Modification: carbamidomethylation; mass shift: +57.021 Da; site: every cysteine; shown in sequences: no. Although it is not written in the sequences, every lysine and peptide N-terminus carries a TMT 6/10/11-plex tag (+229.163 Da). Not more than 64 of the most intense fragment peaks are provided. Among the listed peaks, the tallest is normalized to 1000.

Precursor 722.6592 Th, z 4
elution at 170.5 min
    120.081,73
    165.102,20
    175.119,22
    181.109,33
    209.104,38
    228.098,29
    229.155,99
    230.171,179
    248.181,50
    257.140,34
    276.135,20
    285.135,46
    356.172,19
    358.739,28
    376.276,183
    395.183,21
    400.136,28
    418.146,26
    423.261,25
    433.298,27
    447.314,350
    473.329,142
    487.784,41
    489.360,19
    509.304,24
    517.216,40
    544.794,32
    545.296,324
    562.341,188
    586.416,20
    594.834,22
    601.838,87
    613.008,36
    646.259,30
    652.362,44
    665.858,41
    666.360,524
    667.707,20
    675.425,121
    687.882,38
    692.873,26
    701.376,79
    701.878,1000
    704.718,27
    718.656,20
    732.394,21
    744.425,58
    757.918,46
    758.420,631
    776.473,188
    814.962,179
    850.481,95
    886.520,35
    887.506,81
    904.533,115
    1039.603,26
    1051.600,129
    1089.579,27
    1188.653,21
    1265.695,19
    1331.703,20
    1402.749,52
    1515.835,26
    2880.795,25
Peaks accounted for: y1 = 376.276 | y2 = 447.314 | y3 = 562.341 | y4 = 675.425 | y5 = 776.473 | y6 = 904.533 | y7 = 1051.600 | y8 = 1188.653 | y8^2 = 594.834 | b2^2 = 358.739 | b3^2 = 423.261 | b4^2 = 487.784 | b5 = 1089.579 | b5^2 = 545.296 | b6^2 = 601.838 | b7 = 1331.703 | b7^2 = 666.360 | b8 = 1402.749 | b8^2 = 701.878 | b9 = 1515.835 | b9^2 = 758.420 | b10^2 = 814.962 | b11^2 = 850.481 | b12^3 = 613.008 | b14^3 = 704.718 | y6-18 = 886.520 | y6-17 = 887.506 | b8-18^2 = 692.873 | internal AH-28 = 181.109 | internal AH = 209.104 | internal HF-28 = 257.140 | internal FQ = 276.135 | internal HF = 285.135 | internal AHF = 356.172 | imm F = 120.081 | cleaved tag = 230.171
Best hit: KEEEDLEALIAHFQTLDAK
ID confidence: secure
Precursor error: +4.5 ppm; Species: Homo sapiens; Observed mass: 2886.608 Da; Order not shown by the fragments: K1-E2

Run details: Biological source: Homo sapiens. Sample details: material: lung tissue; clinical group: never-smoker lung adenocarcinoma without EGFR or ALK alteration; extract: tryptic peptides, high-pH reversed-phase fraction, global proteome; fraction: 18. Digestion enzyme: trypsin. Recorded with HCD fragmentation (instrument: Q Exactive).